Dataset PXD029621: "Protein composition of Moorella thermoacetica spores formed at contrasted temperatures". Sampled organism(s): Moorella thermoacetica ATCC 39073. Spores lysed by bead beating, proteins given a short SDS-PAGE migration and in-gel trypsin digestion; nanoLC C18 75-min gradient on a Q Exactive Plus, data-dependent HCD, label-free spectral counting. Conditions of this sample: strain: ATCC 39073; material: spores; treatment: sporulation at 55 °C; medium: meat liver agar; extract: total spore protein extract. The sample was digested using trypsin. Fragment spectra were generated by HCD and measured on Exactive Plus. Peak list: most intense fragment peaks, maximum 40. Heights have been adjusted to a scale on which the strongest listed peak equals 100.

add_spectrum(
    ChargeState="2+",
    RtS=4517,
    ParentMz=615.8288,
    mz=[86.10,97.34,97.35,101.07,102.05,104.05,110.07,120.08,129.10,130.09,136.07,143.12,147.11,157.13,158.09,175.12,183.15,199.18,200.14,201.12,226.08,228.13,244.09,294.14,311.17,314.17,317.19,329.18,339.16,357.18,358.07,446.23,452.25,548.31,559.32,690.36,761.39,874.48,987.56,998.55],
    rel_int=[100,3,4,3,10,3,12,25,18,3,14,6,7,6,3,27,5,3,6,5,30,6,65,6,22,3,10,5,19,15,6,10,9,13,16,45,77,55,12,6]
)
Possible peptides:
1) ENILAMLEAAR	0.99
Theoretical neutral mass: 1229.6438 Da
Precursor error: -0.6 ppm
Intensity explained: 76%
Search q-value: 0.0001
Explained peaks: imm L/I = 86.10, a1 = 102.05, imm M = 104.05, y1-NH3 = 158.09, y1 = 175.12, NI-CO internal = 200.14, b2-H2O = 226.08, NI internal = 228.13, b2 = 244.09, LEA internal = 314.17, y3 = 317.19, a3 = 329.18, b3-H2O = 339.16, b3 = 357.18, y4 = 446.23, b4-H2O = 452.25, y5 = 559.32, y6 = 690.36, y7 = 761.39, y8 = 874.48, y9 = 987.56